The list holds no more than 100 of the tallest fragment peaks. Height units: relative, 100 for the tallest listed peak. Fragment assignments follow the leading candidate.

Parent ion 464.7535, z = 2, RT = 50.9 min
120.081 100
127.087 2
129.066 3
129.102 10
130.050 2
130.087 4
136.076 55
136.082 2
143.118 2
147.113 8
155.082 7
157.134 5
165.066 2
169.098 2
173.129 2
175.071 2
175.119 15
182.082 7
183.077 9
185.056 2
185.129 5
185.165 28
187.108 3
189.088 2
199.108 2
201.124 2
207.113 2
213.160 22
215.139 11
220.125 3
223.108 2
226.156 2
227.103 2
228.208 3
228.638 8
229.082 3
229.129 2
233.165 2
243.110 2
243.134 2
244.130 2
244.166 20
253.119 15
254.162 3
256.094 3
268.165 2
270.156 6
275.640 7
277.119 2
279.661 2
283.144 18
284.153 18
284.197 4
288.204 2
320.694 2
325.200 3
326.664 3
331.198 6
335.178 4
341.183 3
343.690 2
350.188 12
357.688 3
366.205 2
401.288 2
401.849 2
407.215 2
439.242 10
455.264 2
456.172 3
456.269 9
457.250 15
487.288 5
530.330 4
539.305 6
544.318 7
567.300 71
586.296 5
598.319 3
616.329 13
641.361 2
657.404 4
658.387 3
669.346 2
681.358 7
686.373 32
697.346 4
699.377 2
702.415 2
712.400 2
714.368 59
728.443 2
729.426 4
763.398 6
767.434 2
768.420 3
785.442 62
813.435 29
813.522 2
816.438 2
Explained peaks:
215.14,y2
254.16,b2
325.20,b3
439.24,b4
220.13,b4++
567.30,b5
284.15,b5++
714.37,b6
357.69,b6++
813.44,b7
275.64,b5-NH3++
697.35,b6-NH3
539.31,a5
686.37,a6
785.44,a7
120.08,Imm-F
Matches:
1. RPANQFVP [95%]
Mods: none
Molecular formula: C42H65N13O11
Theoretical neutral mass: 927.4926 Da
Mass error: -0.2 ppm
Explained intensity: 48%
Cleavages seen: 6 of 7
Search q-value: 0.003
Organism: Homo sapiens
Residues whose order the peaks leave open: R1-P2

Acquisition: Biological source: Homo sapiens. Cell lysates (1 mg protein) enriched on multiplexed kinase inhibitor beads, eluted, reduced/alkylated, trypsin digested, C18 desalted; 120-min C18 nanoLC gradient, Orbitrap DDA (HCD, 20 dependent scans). Enzyme: trypsin. Fragmentation by HCD; spectra measured on Q Exactive HF.